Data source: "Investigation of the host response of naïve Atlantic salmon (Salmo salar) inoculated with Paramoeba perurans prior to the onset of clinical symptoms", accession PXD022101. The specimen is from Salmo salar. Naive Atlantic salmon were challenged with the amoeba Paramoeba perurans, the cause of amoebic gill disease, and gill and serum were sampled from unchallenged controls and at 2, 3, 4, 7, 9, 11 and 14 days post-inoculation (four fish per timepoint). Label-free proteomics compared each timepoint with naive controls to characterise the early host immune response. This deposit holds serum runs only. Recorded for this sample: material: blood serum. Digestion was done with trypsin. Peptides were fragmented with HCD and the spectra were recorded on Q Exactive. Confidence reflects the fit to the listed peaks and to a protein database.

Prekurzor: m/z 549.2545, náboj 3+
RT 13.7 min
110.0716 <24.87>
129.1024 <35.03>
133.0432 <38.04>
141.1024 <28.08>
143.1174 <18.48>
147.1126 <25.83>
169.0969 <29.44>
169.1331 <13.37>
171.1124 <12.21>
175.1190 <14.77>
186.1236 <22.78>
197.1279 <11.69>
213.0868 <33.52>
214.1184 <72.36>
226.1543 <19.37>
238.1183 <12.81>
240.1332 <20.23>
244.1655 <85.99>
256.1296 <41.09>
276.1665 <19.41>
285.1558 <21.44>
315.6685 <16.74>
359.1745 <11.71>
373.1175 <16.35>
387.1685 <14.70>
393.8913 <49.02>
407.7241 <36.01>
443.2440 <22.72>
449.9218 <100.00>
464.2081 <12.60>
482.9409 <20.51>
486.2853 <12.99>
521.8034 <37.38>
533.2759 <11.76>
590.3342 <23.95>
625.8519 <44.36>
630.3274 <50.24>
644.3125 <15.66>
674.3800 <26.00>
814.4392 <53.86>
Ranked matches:
1) VAK[Carbamidomethyl]QC[Carbamidomethyl]PDC[Carbamidomethyl]PSAMPK (0.35)
Peak labels: 129.1024 (y1-H2O), 133.0432 (immonium C(cam)), 143.1174 (a2), 147.1126 (y1), 171.1124 (b2), 226.1543 (y2-H2O), 238.1183 (int(PSA-H2O)), 244.1655 (y2), 256.1296 (int(PSA)), 315.6685 (y6^2), 373.1175 (int(C[Carbamidomethyl]PD)), 387.1685 (y7-NH3^2), 533.2759 (y5), 630.3274 (y6), 644.3125 (b5)